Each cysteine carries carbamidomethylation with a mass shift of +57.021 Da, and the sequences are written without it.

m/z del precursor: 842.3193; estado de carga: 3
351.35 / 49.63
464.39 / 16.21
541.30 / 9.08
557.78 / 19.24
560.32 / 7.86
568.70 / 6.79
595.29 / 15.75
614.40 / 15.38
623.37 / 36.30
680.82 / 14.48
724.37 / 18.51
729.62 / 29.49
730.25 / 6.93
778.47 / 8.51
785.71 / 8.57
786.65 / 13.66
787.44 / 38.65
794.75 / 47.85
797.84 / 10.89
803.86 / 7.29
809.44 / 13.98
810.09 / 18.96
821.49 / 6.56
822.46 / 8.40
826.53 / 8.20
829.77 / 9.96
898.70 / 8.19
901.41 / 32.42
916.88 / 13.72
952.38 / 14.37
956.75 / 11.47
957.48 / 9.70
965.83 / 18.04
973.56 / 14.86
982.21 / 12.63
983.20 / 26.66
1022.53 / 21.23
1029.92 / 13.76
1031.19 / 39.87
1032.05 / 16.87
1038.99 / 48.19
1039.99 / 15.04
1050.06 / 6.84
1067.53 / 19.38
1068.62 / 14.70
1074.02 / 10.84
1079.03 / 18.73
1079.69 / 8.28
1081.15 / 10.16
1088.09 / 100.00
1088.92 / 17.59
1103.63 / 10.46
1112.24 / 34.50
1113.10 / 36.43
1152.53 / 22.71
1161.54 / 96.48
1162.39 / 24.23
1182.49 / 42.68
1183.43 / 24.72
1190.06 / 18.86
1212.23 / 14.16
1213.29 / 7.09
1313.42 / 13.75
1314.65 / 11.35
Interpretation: GGFHGGGGS[+79.9663]GDDMMDDLDEMIFGK
Posterior probability: 0.99
Close rivals: nothing close
Modified residues: phosphorylation on S9; Chemical formula: C101H150N27O41PS3; Precursor error: -0.9 ppm; Bonds covered: 11 of 23; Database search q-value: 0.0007; Measured neutral mass: 2523.936 Da; Order not shown by the fragments: G1-D12, L17-D18
Assignments:
351.35 / 49.63 = y_3
464.39 / 16.21 = y_4
541.30 / 9.08 = b_12++
557.78 / 19.24 = b_13-H3PO4++
560.32 / 7.86 = unassigned
568.70 / 6.79 = unassigned
595.29 / 15.75 = y_5
614.40 / 15.38 = unassigned
623.37 / 36.30 = b_14-H3PO4++
680.82 / 14.48 = b_15-H3PO4++
724.37 / 18.51 = y_6
729.62 / 29.49 = b_15++
730.25 / 6.93 = unassigned
778.47 / 8.51 = b_16-H2O++
785.71 / 8.57 = unassigned
786.65 / 13.66 = unassigned
787.44 / 38.65 = b_16++
794.75 / 47.85 = b_17-H3PO4++
797.84 / 10.89 = unassigned
803.86 / 7.29 = unassigned
809.44 / 13.98 = unassigned
810.09 / 18.96 = precursor-H3PO4+++
821.49 / 6.56 = y_7-H2O
822.46 / 8.40 = y_7-NH3
826.53 / 8.20 = unassigned
829.77 / 9.96 = unassigned
898.70 / 8.19 = unassigned
901.41 / 32.42 = b_18++
916.88 / 13.72 = b_19-H3PO4++
952.38 / 14.37 = y_8
956.75 / 11.47 = unassigned
957.48 / 9.70 = unassigned
965.83 / 18.04 = b_19++
973.56 / 14.86 = unassigned
982.21 / 12.63 = unassigned
983.20 / 26.66 = unassigned
1022.53 / 21.23 = b_20-H2O++
1029.92 / 13.76 = unassigned
1031.19 / 39.87 = b_20++
1032.05 / 16.87 = unassigned
1038.99 / 48.19 = b_21-H3PO4++
1039.99 / 15.04 = unassigned
1050.06 / 6.84 = unassigned
1067.53 / 19.38 = y_9
1068.62 / 14.70 = y_9 isotope
1074.02 / 10.84 = unassigned
1079.03 / 18.73 = b_21-H2O++
1079.69 / 8.28 = unassigned
1081.15 / 10.16 = unassigned
1088.09 / 100.00 = b_21++
1088.92 / 17.59 = unassigned
1103.63 / 10.46 = unassigned
1112.24 / 34.50 = b_22-H3PO4++
1113.10 / 36.43 = unassigned
1152.53 / 22.71 = b_22-H2O++
1161.54 / 96.48 = b_22++
1162.39 / 24.23 = unassigned
1182.49 / 42.68 = y_10
1183.43 / 24.72 = y_10 isotope
1190.06 / 18.86 = b_23++
1212.23 / 14.16 = b_13
1213.29 / 7.09 = b_13 isotope
1313.42 / 13.75 = y_11
1314.65 / 11.35 = unassigned

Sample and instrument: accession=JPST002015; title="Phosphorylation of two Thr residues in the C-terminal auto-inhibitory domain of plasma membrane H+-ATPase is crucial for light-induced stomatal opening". Source organism: Arabidopsis thaliana. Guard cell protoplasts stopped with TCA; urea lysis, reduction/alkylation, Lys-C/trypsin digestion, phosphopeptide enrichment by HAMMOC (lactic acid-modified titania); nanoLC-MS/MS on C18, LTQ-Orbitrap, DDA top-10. Sample details: material: guard cell protoplasts; extract: phosphopeptides (HAMMOC enrichment). The peptides come from proteins digested with trypsin. Tandem mass spectra were obtained on LTQ Orbitrap. The fragment scans are low resolution (about ±0.5 m/z).